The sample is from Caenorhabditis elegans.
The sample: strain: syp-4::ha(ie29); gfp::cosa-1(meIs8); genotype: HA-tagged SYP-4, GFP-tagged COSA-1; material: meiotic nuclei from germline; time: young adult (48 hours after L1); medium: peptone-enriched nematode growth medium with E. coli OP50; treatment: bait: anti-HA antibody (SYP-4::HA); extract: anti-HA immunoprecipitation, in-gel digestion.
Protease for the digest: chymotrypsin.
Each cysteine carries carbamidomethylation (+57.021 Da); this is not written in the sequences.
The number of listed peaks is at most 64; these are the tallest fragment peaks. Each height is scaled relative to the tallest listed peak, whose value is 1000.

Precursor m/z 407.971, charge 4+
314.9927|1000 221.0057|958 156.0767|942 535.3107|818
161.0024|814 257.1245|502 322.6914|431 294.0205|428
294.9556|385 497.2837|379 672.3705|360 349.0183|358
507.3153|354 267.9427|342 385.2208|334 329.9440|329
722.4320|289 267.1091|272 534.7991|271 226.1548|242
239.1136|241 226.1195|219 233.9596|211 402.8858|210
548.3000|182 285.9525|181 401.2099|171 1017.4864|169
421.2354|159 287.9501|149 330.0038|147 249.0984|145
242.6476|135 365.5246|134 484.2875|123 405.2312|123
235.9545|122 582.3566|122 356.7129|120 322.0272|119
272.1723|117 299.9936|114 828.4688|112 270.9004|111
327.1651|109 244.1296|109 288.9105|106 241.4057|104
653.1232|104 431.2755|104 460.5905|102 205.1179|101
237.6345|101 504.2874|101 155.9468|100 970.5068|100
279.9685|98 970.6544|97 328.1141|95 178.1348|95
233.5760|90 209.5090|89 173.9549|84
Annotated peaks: 156.08 (y1), 239.11 (y2-H2O), 242.65 (y4++), 257.12 (y2), 365.52 (y9+++), 385.22 (y3), 401.21 (b6++), 484.29 (y4), 507.32 (a4), 535.31 (b4), 672.37 (b5), 1017.49 (b8)
Plausible peptides:
* IRQHHETDKVKTH (0.99)
Molecular formula: C69H113N25O21
Backbone bonds with an ion: 8 of 12
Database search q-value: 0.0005
From protein: KH domain-containing protein akap-1 (akap-1, Q09285)
Location: 564-576
Specificity: one end was not made by the enzyme